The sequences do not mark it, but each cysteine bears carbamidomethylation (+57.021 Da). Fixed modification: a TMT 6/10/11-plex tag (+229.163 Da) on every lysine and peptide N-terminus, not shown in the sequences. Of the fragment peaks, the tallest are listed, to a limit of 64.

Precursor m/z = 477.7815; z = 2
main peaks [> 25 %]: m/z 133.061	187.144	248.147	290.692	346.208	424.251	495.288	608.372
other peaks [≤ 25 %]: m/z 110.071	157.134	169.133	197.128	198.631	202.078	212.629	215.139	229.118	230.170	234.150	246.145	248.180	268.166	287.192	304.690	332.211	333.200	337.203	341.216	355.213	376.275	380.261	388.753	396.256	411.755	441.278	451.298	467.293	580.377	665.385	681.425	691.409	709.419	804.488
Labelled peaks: 133.061 [y1 +N] | 246.145 [y2 +I] | 287.192 [b1 +G] | 424.251 [b2 +H] | 495.288 [b3 +A] | 608.372 [b4 +I] | 304.690 [b4++] | 709.419 [b5 +T] | 355.213 [b5++] | 411.755 [b6++ +I] | 229.118 [y2-NH3] | 691.409 [b5-H2O] | 346.208 [b5-H2O++] | 804.488 [b6-H2O] | 396.256 [a2] | 467.293 [a3] | 580.377 [a4] | 681.425 [a5] | 187.144 [IT-CO internal] | 197.128 [IT-H2O internal] | 215.139 [IT internal] | 110.071 [Imm-H] | 230.170 [intact tag]
Rank 1: GHAITIN
Assignment confidence: 99%
Modifications: only the fixed ones
Monoisotopic mass: 953.5497 Da
Bond coverage: 6 of 6
Peptide ends: one end was not made by the enzyme

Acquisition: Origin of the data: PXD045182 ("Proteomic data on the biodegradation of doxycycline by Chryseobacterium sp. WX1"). The sample material stems from Chryseobacterium sp. P567. Conditions of this sample: strain: WX1; material: cells; time: 24 h; medium: doxycycline degradation medium. The proteins had been digested by trypsin. The peptide ions were fragmented by HCD; the mass spectrometer was Orbitrap Exploris 480.